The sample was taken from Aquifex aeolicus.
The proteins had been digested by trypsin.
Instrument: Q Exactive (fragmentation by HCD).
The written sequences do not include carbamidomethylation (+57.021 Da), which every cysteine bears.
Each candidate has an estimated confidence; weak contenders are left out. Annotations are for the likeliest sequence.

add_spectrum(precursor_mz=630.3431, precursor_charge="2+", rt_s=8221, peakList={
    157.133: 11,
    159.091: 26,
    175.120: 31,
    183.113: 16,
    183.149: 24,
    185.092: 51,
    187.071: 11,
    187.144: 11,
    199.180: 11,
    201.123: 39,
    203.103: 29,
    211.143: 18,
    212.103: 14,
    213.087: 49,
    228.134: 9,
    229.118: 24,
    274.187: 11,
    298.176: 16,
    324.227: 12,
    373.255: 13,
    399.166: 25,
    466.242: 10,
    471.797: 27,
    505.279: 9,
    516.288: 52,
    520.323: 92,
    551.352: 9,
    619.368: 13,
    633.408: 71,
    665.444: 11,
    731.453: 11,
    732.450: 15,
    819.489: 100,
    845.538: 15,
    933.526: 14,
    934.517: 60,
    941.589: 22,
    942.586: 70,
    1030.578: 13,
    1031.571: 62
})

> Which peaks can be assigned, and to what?
  175.120 y1 +R
  274.187 y2 +V
  373.255 y3 +V
  520.323 y4 +F
  633.408 y5 +I
  819.489 y6 +W
  934.517 y7 +N[+0.9840]
  1031.571 y8 +P
  516.288 y8++
  229.118 b2 +LD
  201.123 a2
  298.176 a3
  185.092 int(DP-CO)
  213.087 int(DP)
  399.166 int(PN[+0.9840]W)
  159.091 W immonium

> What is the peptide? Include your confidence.
LDPN[+0.9840]WIFVVR (confidence 98%)

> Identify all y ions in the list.
y1, y2, y3, y4, y5, y6, y7 and y8.